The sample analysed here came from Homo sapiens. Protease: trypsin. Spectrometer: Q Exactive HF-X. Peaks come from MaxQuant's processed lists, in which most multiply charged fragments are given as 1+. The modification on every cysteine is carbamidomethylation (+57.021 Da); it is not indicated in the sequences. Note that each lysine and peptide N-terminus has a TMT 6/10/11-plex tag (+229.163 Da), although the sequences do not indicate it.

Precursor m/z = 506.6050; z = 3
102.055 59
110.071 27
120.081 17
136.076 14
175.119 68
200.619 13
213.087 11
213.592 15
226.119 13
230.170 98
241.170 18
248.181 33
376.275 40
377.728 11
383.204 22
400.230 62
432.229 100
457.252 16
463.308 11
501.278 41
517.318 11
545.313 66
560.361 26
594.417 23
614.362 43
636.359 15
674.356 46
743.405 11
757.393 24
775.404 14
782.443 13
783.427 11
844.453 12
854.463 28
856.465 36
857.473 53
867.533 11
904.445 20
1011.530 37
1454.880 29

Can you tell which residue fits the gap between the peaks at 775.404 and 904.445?
Gap 129.041: glutamate (E), residue mass 129.043.

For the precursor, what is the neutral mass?
1516.793 Da, found by subtracting 1.00728 from the m/z and multiplying the difference by 3.

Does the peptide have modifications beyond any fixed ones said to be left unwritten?
The answer is no.

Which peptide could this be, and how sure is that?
{"SDIETELTPQR": "99%"}

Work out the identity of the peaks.
175.119 [y1], 400.230 [y3], 200.619 [y3^2], 501.278 [y4], 614.362 [y5], 743.405 [y6], 844.453 [y7], 432.229 [b2], 545.313 [b3], 674.356 [b4], 775.404 [b5], 904.445 [b6], 383.204 [y3-NH3], 757.393 [b5-H2O], 517.318 [a3], 226.119 [PQ internal], 102.055 [E immonium], 230.170 [intact tag]